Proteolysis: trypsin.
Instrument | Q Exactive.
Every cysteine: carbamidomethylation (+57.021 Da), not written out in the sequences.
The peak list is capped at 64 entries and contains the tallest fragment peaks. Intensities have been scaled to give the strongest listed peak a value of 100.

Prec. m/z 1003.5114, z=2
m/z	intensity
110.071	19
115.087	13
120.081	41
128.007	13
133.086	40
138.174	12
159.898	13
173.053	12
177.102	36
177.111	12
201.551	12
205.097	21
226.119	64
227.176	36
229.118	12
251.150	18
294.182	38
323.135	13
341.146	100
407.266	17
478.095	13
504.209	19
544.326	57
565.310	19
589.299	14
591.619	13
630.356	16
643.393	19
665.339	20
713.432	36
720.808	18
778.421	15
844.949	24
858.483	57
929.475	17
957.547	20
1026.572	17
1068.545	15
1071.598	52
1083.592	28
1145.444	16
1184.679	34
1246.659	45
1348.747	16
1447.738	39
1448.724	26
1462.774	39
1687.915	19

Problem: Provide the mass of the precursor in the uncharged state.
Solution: 2005.008 Da, where the mass equals 2 times (m/z − 1.00728).

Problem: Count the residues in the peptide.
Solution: Its length is 17 residues.

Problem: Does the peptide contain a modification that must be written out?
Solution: No reportable modification.

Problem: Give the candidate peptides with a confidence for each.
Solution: GFNPQDYLNVTNVHLFK - 99%

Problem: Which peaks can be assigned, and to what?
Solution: immonium H (110.07), immonium F (120.08), a2 (177.10), b2 (205.10), y2 (294.18), int. PQD (341.15), y3 (407.27), int. PQDY (504.21), y4 (544.33), y5 (643.39), y7 (858.48), y8 (957.55), y9 (1071.60), y10 (1184.68), y12 (1462.77)
Likely interfering peptide: LLFWGGSYGGAGQPQLISR (2+), giving b2 (227.18), y6 (713.43), y10 (1026.57), y11 (1083.59), y12 (1246.66), y15 (1447.74)